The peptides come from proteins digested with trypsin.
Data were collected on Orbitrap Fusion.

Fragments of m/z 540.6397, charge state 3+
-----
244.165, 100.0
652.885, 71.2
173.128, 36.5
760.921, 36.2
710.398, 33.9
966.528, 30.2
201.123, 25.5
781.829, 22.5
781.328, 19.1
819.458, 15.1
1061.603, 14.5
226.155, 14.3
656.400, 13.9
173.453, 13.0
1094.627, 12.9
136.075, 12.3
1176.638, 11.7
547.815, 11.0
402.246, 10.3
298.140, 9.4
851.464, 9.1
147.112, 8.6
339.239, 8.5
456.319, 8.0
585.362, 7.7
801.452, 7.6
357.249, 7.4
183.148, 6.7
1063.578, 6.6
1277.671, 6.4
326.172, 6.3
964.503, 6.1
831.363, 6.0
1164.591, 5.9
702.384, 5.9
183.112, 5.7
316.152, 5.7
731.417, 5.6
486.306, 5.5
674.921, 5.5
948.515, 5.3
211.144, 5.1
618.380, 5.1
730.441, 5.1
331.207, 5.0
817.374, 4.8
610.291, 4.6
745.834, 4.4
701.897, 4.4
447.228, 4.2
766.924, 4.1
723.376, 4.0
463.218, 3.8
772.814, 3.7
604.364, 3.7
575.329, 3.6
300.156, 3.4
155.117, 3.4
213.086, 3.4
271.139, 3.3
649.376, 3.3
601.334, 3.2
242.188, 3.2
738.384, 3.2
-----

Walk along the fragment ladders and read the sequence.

For the precursor at m/z 540.6397 in charge state 3+, the neutral mass is 1618.897 Da.

y ladder (C-terminus first), start = water + proton (19.018):
y1 147.112: +128.094 = K
y2 244.165: +97.053 = P
y3 357.249: +113.084 = L/I
y4 456.319: +99.070 = V
y5 585.362: +129.043 = E
y6 656.400: +71.038 = A
y7 819.458: +163.058 = Y
y8 966.528: +147.070 = F
y9 1094.627: +128.099 = K
From the last y ion to the intact peptide (MH+): 525.28 = an unassigned stretch

The b ladder begins at 1.007 (a proton) and is read from the N-terminus:
b2 201.123: +200.116 = maybe L/I + S, or T + V; order not shown
b3 316.152: +115.029 = D
b ion 801.452: +485.300 = an unassigned stretch
b ion 964.503: +163.051 = Y
b ion 1164.591: +200.088 = maybe A + E; order not shown

Joining the ladders at b 316.152 and y 1094.627: 210.13 = maybe L/I + P; order not shown

So far the sequence reads (200.116 Da)D(210.13 Da)KFYAEVLPK, with masses in place of the unread parts. Any L could be I.

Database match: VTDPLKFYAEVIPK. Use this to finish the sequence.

Gap 200.116 -> VT (200.116)
Gap 210.13 -> PL (210.137)
The peptide's calculated mass is 1618.897 Da.

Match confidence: confident, 99%
Peak labels: 147.11: y_1, 244.17: y_2, 357.25: y_3, 456.32: y_4, 585.36: y_5, 656.40: y_6, 819.46: y_7, 966.53: y_8, 1094.63: y_9, 547.82: y_9++, 604.36: y_10++, 652.89: y_11++, 710.40: y_12++, 760.92: y_13++, 201.12: b_2, 316.15: b_3, 801.45: b_7, 964.50: b_8, 1164.59: b_10, 226.16: y_2-H2O, 339.24: y_3-H2O, 948.52: y_8-H2O, 183.11: b_2-H2O, 298.14: b_3-H2O, 173.13: a_2, 183.15: int. PL-CO, 211.14: int. PL, 213.09: int. DP, 242.19: int. LK, 300.16: int. AEV, 326.17: int. DPL, 463.22: int. YAEV, 486.31: int. PLKF, 136.08: imm Y